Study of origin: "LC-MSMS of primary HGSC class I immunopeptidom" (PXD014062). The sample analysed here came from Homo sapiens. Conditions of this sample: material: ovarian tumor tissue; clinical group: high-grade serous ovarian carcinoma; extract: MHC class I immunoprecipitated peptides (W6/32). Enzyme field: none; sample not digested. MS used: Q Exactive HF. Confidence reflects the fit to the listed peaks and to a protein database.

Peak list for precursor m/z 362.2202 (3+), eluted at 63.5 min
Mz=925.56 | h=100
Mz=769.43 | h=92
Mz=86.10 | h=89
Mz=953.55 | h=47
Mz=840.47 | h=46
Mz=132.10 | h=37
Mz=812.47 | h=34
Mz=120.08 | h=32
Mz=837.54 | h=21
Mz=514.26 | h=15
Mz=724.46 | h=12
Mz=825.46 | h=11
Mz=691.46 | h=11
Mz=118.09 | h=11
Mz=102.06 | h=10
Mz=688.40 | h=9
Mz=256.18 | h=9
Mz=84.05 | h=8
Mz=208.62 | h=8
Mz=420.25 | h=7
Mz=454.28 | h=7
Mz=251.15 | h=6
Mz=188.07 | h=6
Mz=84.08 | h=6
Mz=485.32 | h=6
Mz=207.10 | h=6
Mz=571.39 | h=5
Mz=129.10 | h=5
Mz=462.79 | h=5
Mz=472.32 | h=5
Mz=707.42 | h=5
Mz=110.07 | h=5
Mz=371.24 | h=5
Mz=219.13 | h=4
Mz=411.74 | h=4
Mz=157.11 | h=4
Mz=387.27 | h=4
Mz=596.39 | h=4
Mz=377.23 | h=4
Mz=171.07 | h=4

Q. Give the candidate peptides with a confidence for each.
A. RVEEVRALL - 99%

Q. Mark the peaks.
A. 84.05: E-H2O immonium | 86.10: L/I immonium | 102.06: E immonium | 132.10: y1+ | 256.18: b2+ | 411.74: b7-H2O++ | 472.32: y4+ | 514.26: b4+ | 571.39: y5+ | 769.43: b6+ | 812.47: a7+ | 840.47: b7+ | 925.56: a8+ | 953.55: b8+

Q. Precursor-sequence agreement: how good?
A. A theoretical m/z of 362.2206 puts the error at -1.2 ppm.

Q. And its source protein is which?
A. Cyclin-dependent kinase inhibitor 2A (CDKN2A, P42771), residues 24 to 32.

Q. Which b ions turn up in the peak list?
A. b2, b4, b6, b7 and b8.